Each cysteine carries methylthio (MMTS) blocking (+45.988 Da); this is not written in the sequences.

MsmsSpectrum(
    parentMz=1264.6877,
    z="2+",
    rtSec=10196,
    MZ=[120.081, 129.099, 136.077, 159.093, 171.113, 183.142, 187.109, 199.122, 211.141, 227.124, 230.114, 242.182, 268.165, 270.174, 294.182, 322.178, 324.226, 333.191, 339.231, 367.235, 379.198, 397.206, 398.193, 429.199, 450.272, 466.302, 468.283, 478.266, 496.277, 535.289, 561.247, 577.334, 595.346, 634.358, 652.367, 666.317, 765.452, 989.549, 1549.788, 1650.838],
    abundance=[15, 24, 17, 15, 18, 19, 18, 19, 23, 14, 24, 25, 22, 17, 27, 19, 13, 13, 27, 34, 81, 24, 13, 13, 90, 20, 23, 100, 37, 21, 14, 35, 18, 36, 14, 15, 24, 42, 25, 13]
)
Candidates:
#1 EPLGVVGLITPWNYPLLMTTWK 0.99
Modifications: none
Monoisotopic mass: 2527.3549 Da
Cleavages seen: 10 of 21
Neutral mass: 2527.361 Da
Order not fixed by the main ion series: E1-G4, P11-Y14, P15-M18, W21-K22
Identified fragments:
136.077,imm(Y)
159.093,imm(W)
171.113,internal LG
268.165,internal PLG
322.178,b3-H2O
324.226,internal PLL
333.191,y2
367.235,internal PLGV
379.198,b4-H2O
397.206,b4
466.302,internal PLGVV
468.283,a5
478.266,b5-H2O
496.277,b5
535.289,y4
561.247,internal PWNY
577.334,b6-H2O
595.346,b6
634.358,b7-H2O
652.367,b7
765.452,b8
989.549,y8
1549.788,y12
1650.838,y13

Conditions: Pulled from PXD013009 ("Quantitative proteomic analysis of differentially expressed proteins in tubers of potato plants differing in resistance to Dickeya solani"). The biological source of the sample is Solanum tuberosum. Proteins were subjected to digestion with trypsin. What were the spectra measured on? Q Exactive.